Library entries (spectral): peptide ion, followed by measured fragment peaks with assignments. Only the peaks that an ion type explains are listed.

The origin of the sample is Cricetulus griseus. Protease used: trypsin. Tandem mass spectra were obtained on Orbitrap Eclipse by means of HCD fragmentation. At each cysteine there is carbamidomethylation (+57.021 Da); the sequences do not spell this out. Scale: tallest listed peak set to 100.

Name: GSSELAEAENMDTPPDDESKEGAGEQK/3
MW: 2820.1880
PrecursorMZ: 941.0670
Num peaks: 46
199.071 8 SE-18 internal
214.082 10 b3-18
217.082 11 SE internal
275.171 7 y2
312.153 4 SEL-18 internal
315.131 10 AEN internal
330.169 7 SEL internal
333.143 6 a4
343.123 14 b4-18
361.136 13 b4
446.225 9 a5
456.209 7 b5-18
461.234 8 y4
474.219 7 b5
527.244 8 b6-18
545.259 10 b6
589.296 8 y6
674.306 7 b7
695.311 7 y13(2+)
718.334 9 y7
734.836 4 y14-18(2+)
735.333 8 y14-17(2+)
743.834 100 y14(2+)
794.365 21 y15(2+)
851.875 10 y16(2+)
917.397 10 y17(2+)
933.458 7 y9
965.398 4 y18-18(2+)
974.419 11 y18(2+)
1030.415 5 y19-17(2+)
1038.934 14 y19(2+)
1062.513 7 y10
1065.459 6 y20-18(2+)
1074.462 28 y20(2+)
1129.980 4 y21-18(2+)
1130.466 14 y21-17(2+)
1138.978 27 y21(2+)
1165.990 10 y22-17(2+)
1174.494 32 y22(2+)
1177.539 6 y11
1231.039 15 y23(2+)
1389.619 15 y13
1468.670 5 y14-18
1486.666 54 y14
1587.733 12 y15
1702.755 6 y16
Confidence: 99%

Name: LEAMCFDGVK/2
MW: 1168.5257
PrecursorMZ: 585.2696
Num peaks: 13
129.102 64 y1-18
130.086 13 y1-17
147.113 25 y1
215.139 77 a2
243.134 65 b2
303.203 17 y3
314.171 20 b3
520.209 23 y9-17(2+)
565.297 12 y5
725.329 42 y6
856.364 32 y7
927.406 100 y8
1056.455 24 y9
Confidence: 99%